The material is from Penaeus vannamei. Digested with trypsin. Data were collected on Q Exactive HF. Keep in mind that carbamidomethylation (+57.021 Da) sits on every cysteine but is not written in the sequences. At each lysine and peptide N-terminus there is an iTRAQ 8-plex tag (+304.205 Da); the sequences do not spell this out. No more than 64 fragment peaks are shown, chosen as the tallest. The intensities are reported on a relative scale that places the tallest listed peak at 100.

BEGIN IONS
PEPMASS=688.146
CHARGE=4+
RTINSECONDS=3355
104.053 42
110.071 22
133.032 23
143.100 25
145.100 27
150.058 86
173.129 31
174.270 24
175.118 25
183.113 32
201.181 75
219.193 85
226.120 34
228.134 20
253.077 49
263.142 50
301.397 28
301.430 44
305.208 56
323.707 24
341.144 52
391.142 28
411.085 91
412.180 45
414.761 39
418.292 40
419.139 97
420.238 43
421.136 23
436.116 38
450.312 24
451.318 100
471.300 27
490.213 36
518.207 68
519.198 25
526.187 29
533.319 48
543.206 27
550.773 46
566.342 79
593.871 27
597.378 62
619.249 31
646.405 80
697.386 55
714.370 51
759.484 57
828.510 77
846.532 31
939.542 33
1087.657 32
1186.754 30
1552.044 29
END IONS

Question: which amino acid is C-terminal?
Lysine, K.

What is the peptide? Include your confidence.
- DLILSLQVLAPQDATGLMDK, 0.99

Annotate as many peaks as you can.
451.318 = y(1), 566.342 = y(2), 697.386 = y(3), 420.238 = b(1), 533.319 = b(2), 646.405 = b(3), 759.484 = b(4), 846.532 = b(5), 1087.657 = b(7), 1186.754 = b(8), 828.510 = b(5)-H2O, 341.144 = internal PQD, 412.180 = internal APQD, 104.053 = imm(M)

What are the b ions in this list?
b1, b2, b3, b4, b5, b7 and b8.

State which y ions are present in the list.
y1, y2 and y3.

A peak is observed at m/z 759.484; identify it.
The m/z 759.484 peak is b(4), meaning the first 4 residues (DLIL), charge 1+.